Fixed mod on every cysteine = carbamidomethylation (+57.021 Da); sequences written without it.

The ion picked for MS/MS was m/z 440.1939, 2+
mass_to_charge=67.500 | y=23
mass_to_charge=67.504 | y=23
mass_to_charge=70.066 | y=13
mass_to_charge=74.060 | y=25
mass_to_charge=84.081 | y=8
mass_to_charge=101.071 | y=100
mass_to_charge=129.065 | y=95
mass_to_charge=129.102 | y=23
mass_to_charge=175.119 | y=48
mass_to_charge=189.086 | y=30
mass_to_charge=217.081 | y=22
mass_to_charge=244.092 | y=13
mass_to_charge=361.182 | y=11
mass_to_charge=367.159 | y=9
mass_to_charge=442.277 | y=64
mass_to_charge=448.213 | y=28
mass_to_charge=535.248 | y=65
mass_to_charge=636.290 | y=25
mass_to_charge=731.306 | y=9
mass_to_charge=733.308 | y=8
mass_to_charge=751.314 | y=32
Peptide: GADTSSADR 0.99
Formula: C32H54N12O17
Monoisotopic mass: 878.3730 Da
Backbone bonds with an ion: 6 of 8
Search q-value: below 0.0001
Measured neutral mass: 878.373 Da
Residues whose order the peaks leave open: G1-A2, A7-D8
Peak assignments: [(101.07, "a2"), (129.07, "b2"), (535.25, "y5"), (175.12, "y1"), (751.31, "y7"), (189.09, "internal TS"), (448.21, "y4"), (636.29, "y6"), (74.06, "imm T"), (217.08, "internal DT"), (244.09, "b3"), (361.18, "y3"), (367.16, "y7-H2O++"), (733.31, "y7-H2O")]

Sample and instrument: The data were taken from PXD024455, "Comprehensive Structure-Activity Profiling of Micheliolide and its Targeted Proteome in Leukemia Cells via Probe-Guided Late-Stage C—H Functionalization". The sample is from Homo sapiens. Enzymatic digestion was performed using trypsin. Fragmentation: HCD; instrument: Q Exactive Plus.